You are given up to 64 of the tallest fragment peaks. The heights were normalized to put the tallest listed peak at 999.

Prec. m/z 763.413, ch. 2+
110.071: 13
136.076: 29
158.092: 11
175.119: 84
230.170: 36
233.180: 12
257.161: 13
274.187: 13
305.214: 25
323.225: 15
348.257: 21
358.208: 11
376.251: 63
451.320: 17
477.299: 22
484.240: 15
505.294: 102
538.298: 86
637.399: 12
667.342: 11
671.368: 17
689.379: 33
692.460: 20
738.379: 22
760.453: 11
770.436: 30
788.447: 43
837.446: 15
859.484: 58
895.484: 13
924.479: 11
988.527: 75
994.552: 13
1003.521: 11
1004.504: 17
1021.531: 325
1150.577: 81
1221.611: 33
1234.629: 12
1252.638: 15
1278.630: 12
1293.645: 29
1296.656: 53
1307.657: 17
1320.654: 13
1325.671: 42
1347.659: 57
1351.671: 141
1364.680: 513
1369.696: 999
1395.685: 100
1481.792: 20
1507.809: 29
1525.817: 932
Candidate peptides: {"[TMTpro]-AEPSVAEYTVR": 0.99}
Chemical formula: C61[13C]7H109N15[15N]2O22 | Theoretical neutral mass: 1524.8109 Da | Protein match: DnaJ homolog subfamily C member 3 (Dnajc3, Q9R0T3) | Precursor neutral mass: 1524.811 Da
Fragment annotation:
m/z 136.076: Y immonium
m/z 158.092: y1-NH3
m/z 175.119: y1
m/z 257.161: y2-NH3
m/z 274.187: y2
m/z 305.214: intact tag
m/z 348.257: a1
m/z 358.208: y3-NH3
m/z 376.251: b1
m/z 477.299: a2
m/z 484.240: internal PSVAE
m/z 505.294: b2
m/z 538.298: y4
m/z 667.342: y5
m/z 671.368: b4-H2O
m/z 689.379: b4
m/z 738.379: y6
m/z 760.453: a5
m/z 770.436: b5-H2O
m/z 788.447: b5
m/z 837.446: y7
m/z 859.484: b6
m/z 924.479: y8
m/z 988.527: b7
m/z 1003.521: y9-H2O
m/z 1004.504: y9-NH3
m/z 1021.531: y9
m/z 1150.577: y10
m/z 1234.629: b9-H2O
m/z 1252.638: b9
m/z 1525.817: precursor

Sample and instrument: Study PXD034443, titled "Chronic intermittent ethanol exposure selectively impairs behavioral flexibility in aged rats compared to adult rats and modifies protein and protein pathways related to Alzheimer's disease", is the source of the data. The origin of the sample is Rattus norvegicus. Recorded for this sample: material: hippocampus; time: young adult (8 weeks old at start); tmt mix: ethanol gavage and water gavage rats; fraction: 14. For digestion, trypsin was used. Measurements were performed with Q Exactive HF as the instrument.